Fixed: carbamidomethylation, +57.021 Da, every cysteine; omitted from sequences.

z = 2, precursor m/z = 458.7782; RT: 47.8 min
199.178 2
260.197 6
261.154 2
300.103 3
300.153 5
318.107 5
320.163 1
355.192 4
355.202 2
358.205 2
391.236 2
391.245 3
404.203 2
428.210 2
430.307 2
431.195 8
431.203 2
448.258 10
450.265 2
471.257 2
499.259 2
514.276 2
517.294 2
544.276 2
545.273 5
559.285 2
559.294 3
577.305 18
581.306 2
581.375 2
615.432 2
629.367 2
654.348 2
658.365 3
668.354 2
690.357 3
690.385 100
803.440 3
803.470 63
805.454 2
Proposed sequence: ILLEGMLK (99%)
Mods: none
Monoisotopic mass: 915.5463 Da
Error: -4.9 ppm
Matched intensity: 76%
Bonds covered: 6 of 7
Source protein: 4-vinyl reductase 4VR domain-containing protein (NEF87_005024, A0ABY6I1Q6)
Position in protein: 4-11
Taxon: Candidatus Lokiarchaeum
Observed mass: 915.542 Da
Explained peaks:
- a2, 199.178
- y2, 260.197
- int(LEG), 300.153
- y3, 391.236
- int(LEGM), 431.195
- y4, 448.258
- precursor-NH3++, 450.265
- y5-H2O, 559.294
- y5, 577.305
- y6, 690.385
- y7, 803.470

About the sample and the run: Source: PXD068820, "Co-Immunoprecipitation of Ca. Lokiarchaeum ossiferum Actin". Sample species: Candidatus Lokiarchaeum ossiferum. Mild formaldehyde crosslinking, detergent lysis, anti-Lokiactin or IgG magnetic-bead IP; on-bead LysC/trypsin digestion, C18 StageTips; nanoLC (Aurora C18, 60 min gradient) on timsTOF HT in DDA-PASEF mode; FragPipe label-free quantification. Peptides were generated by digestion with trypsin. The instrument was timsTOF HT.